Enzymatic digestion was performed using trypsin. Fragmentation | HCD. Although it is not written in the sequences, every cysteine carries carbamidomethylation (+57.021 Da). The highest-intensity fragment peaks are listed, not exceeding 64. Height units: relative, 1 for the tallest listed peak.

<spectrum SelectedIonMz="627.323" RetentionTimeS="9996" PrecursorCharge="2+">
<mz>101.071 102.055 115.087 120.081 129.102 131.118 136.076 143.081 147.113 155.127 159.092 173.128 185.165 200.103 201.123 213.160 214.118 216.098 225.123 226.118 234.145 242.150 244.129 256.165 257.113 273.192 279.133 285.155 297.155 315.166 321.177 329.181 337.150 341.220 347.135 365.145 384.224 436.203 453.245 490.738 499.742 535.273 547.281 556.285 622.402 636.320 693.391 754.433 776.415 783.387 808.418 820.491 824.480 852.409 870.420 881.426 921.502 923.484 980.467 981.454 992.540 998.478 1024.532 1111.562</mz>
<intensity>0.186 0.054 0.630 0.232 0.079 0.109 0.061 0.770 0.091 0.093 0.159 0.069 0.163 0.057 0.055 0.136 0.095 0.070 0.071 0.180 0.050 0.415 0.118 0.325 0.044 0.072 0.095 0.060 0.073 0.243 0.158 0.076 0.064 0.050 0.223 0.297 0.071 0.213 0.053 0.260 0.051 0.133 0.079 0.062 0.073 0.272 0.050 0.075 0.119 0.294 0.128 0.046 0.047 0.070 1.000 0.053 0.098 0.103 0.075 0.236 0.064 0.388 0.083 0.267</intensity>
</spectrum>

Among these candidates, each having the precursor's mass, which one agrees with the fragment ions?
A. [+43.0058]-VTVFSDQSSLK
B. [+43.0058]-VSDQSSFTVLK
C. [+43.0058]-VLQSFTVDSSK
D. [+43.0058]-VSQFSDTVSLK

C fits best. Matched fragment ions of the b and y series: 5 for A, 5 for B, 15 for C and 5 for D.

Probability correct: 99%
Ion assignments:
870.420 → y8
143.081 → b1
115.087 → a1
242.150 → LQ internal
998.478 → y9
256.165 → b2
783.387 → y7
636.320 → y6
1111.562 → y10
490.738 → y9-18^2
981.454 → y9-17
120.081 → imm(F)
436.203 → y4
101.071 → imm(Q)
321.177 → y3
535.273 → y5
147.113 → y1
547.281 → y10-18^2
129.102 → y1-18
329.181 → LQS internal
980.467 → y9-18
384.224 → b3
852.409 → y8-18
216.098 → QS internal
173.128 → TV-28 internal
556.285 → y10^2
201.123 → TV internal
453.245 → b4-18
499.742 → y9^2
234.145 → y2